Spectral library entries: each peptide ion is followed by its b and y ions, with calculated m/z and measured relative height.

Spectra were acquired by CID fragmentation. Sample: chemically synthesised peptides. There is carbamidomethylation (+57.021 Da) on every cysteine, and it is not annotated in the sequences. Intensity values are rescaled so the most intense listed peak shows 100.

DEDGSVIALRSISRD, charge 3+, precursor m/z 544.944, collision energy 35
m=694.878 h=100 = y13++
m=637.365 h=25 = y12++
m=515.804 h=13 = y9++
m=245.077 h=10 = b2
m=565.338 h=8 = y10++
m=459.262 h=8 = y8++
m=608.854 h=6 = y11++
m=750.394 h=5 = b14++
m=360.104 h=3 = b3
m=423.743 h=3 = y7++
m=577.294 h=3 = y5
m=377.178 h=2 = y3
m=504.157 h=2 = b5
m=367.201 h=2 = y6++
m=490.262 h=2 = y4
m=672.344 h=2 = b13++
m=716.310 h=1 = b7
m=417.125 h=1 = b4
m=759.400 h=1 = y14++
m=733.395 h=1 = y6
m=603.226 h=1 = b6
m=846.479 h=1 = y7
m=572.286 h=1 = b11++
m=787.347 h=1 = b8
m=290.146 h=1 = y2
m=917.516 h=1 = y8
m=900.431 h=1 = b9
m=289.151 h=1 = y5++
m=189.093 h=1 = y3++
m=1143.564 h=1 = b11

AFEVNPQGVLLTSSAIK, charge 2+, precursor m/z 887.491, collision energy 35
m=1213.715 h=100 = y12
m=1327.758 h=37 = y13
m=832.514 h=28 = y8
m=988.604 h=14 = y10
m=561.267 h=13 = b5
m=606.346 h=13 = y6
m=607.361 h=12 = y12++
m=719.430 h=12 = y7
m=942.468 h=11 = b9
m=348.155 h=7 = b3
m=1426.826 h=7 = y14
m=447.224 h=6 = b4
m=1168.636 h=6 = b11
m=664.383 h=6 = y13++
m=505.298 h=6 = y5
m=1055.552 h=5 = b10
m=778.438 h=5 = y15++
m=931.582 h=5 = y9
m=786.378 h=5 = b7
m=1269.684 h=4 = b12
m=1116.662 h=4 = y11
m=1627.869 h=3 = b16
m=713.917 h=2 = y14++
m=843.400 h=2 = b8
m=418.266 h=2 = y4
m=658.320 h=2 = b6
m=331.234 h=1 = y3
m=1356.716 h=1 = b13
m=851.972 h=1 = y16++
m=1555.869 h=1 = y15
m=558.835 h=1 = y11++
m=1443.748 h=1 = b14
m=494.806 h=1 = y10++
m=1514.785 h=1 = b15
m=260.197 h=1 = y2
m=466.295 h=1 = y9++

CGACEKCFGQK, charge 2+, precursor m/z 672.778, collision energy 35
m=639.292 h=100 = y5
m=767.387 h=91 = y6
m=1056.460 h=68 = y8
m=289.096 h=60 = b3
m=564.252 h=57 = y9++
m=896.429 h=57 = y7
m=1013.364 h=50 = b8
m=479.261 h=49 = y4
m=592.763 h=43 = y10++
m=1198.444 h=43 = b10
m=578.170 h=39 = b5
m=332.193 h=37 = y3
m=528.734 h=28 = y8++
m=1070.385 h=27 = b9
m=866.295 h=18 = b7
m=449.127 h=18 = b4
m=706.265 h=15 = b6
m=599.726 h=15 = b10++
m=1127.497 h=13 = y9
m=218.059 h=10 = b2
m=275.171 h=6 = y2
m=1184.519 h=5 = y10
m=507.186 h=4 = b8++
m=433.651 h=1 = b7++
m=384.197 h=1 = y6++
m=320.150 h=1 = y5++

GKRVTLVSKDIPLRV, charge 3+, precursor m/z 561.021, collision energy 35
m=484.324 h=100 = y4
m=542.827 h=93 = b10++
m=712.435 h=92 = y6
m=599.369 h=89 = b11++
m=485.314 h=86 = b9++
m=754.493 h=56 = b7
m=597.408 h=48 = y5
m=441.293 h=27 = b4
m=655.425 h=26 = b6
m=464.285 h=24 = y8++
m=841.525 h=21 = b8
m=421.266 h=14 = b8++
m=927.562 h=14 = y8
m=704.438 h=11 = b13++
m=782.488 h=11 = b14++
m=420.769 h=10 = y7++
m=513.819 h=9 = y9++
m=377.750 h=8 = b7++
m=542.341 h=8 = b5
m=840.530 h=8 = y7
m=387.271 h=7 = y3
m=748.470 h=4 = y13++
m=647.896 h=4 = b12++
m=274.187 h=4 = y2
m=342.225 h=3 = b3
m=242.666 h=3 = y4++
m=186.124 h=3 = b2
m=969.620 h=2 = b9
m=620.885 h=2 = y11++
m=328.216 h=2 = b6++
m=670.419 h=2 = y12++
m=570.361 h=1 = y10++
m=221.150 h=1 = b4++
m=299.208 h=1 = y5++
m=812.517 h=1 = y14++
m=1084.647 h=1 = b10
m=1026.631 h=1 = y9
m=1197.731 h=1 = b11
m=1139.715 h=1 = y10
m=194.139 h=1 = y3++
m=171.616 h=1 = b3++

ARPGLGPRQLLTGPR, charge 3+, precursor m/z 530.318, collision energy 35
m=681.404 h=100 = y13++
m=659.391 h=16 = b13++
m=632.878 h=9 = y12++
m=430.241 h=8 = y4
m=519.314 h=8 = y9++
m=630.880 h=7 = b12++
m=228.146 h=6 = b2
m=656.409 h=6 = y6
m=543.325 h=6 = y5
m=403.243 h=5 = b8++
m=580.357 h=5 = b11++
m=784.468 h=5 = y7
m=495.304 h=4 = b5
m=467.272 h=4 = b9++
m=707.917 h=4 = b14++
m=552.325 h=3 = b6
m=604.367 h=3 = y11++
m=272.166 h=3 = y5++
m=272.172 h=3 = y2
m=329.193 h=2 = y3
m=547.825 h=2 = y10++
m=175.119 h=2 = y1
m=382.220 h=1 = b4
m=649.378 h=1 = b7
m=325.193 h=1 = b7++
m=325.198 h=1 = b3
m=759.455 h=1 = y14++
m=328.708 h=1 = y6++
m=933.538 h=1 = b9
m=1046.622 h=1 = b10
m=805.479 h=1 = b8
m=165.100 h=1 = y3++
m=248.156 h=1 = b5++
m=1207.727 h=1 = y11
m=940.569 h=1 = y8
m=1037.621 h=1 = y9
m=1317.775 h=1 = b13
m=1159.706 h=1 = b11
m=163.103 h=1 = b3++
m=1094.643 h=1 = y10

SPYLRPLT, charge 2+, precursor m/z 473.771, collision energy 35
m=430.255 h=100 = y7++
m=762.451 h=84 = y6
m=381.729 h=76 = y6++
m=486.303 h=71 = y4
m=599.388 h=69 = y5
m=414.242 h=53 = b7++
m=617.341 h=40 = b5
m=330.202 h=28 = y3
m=348.155 h=28 = b3
m=185.092 h=20 = b2
m=827.477 h=17 = b7
m=461.239 h=17 = b4
m=357.700 h=3 = b6++
m=233.150 h=2 = y2
m=859.504 h=1 = y7
m=309.174 h=1 = b5++
m=714.393 h=1 = b6
m=300.197 h=1 = y5++
m=243.655 h=1 = y4++

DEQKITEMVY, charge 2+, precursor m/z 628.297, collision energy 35
m=537.760 h=100 = b9++
m=488.226 h=35 = b8++
m=975.445 h=29 = b8
m=1074.514 h=28 = b9
m=844.405 h=12 = b7
m=715.362 h=11 = b6
m=541.233 h=10 = y4
m=614.314 h=9 = b5
m=501.230 h=7 = b4
m=412.190 h=6 = y3
m=281.150 h=5 = y2
m=182.081 h=4 = y1
m=642.280 h=4 = y5
m=506.263 h=3 = y8++
m=373.135 h=2 = b3
m=755.364 h=2 = y6
m=883.459 h=2 = y7
m=1011.518 h=2 = y8
m=245.077 h=1 = b2
m=570.784 h=1 = y9++
m=358.185 h=1 = b6++
m=442.233 h=1 = y7++

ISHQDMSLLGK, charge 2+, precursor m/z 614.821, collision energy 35
m=514.763 h=100 = y9++
m=558.279 h=32 = y10++
m=891.460 h=19 = y8
m=763.402 h=12 = y7
m=1025.508 h=8 = b9
m=648.375 h=7 = y6
m=581.268 h=5 = b5
m=912.424 h=4 = b8
m=338.182 h=4 = b3
m=466.241 h=4 = b4
m=317.218 h=3 = y3
m=1028.519 h=3 = y9
m=204.134 h=3 = y2
m=712.308 h=3 = b6
m=517.334 h=3 = y5
m=1082.530 h=3 = b10
m=430.302 h=2 = y4
m=799.340 h=2 = b7
m=541.769 h=1 = b10++
m=1115.551 h=1 = y10
m=456.716 h=1 = b8++
m=446.234 h=1 = y8++
m=201.123 h=1 = b2
m=400.174 h=1 = b7++
m=259.171 h=1 = y5++
m=382.205 h=1 = y7++
m=291.138 h=1 = b5++